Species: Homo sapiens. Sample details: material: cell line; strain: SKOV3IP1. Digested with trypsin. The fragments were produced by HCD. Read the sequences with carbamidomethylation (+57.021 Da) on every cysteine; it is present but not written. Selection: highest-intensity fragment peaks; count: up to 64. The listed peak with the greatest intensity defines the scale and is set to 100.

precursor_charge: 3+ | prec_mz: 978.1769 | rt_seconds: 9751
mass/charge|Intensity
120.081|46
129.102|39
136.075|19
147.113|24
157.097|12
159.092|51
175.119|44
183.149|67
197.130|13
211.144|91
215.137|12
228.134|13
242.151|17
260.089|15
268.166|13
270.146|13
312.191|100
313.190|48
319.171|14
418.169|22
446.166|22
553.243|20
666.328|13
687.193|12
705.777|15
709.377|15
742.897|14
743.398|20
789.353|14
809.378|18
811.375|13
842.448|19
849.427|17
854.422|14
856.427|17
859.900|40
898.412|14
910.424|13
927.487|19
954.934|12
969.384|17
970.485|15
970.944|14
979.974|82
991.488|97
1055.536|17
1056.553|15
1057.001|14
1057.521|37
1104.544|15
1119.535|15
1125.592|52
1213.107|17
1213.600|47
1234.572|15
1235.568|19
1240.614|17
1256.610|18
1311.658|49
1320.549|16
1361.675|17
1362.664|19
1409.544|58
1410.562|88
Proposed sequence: PLTPVPSKPPVTPATSQDQPLDLSM(+15.99)GSR, 99%
Calculated monoisotopic mass: 2931.5012 Da
Measured neutral mass: 2931.509 Da
Assignments:
175.119: y1
183.149: a2
211.144: b2
270.146: int TPA
312.191: b3
319.171: y3
553.243: y5
666.328: y6
811.375: y15^2
859.900: y16^2
910.424: y17^2
927.487: y9-CH4SO
991.488: y9
1057.001: y20^2
1119.535: y10
1125.592: b22-NH3^2
1213.107: y23^2
1234.572: y11
1235.568: y11 isotope
1361.675: y26^2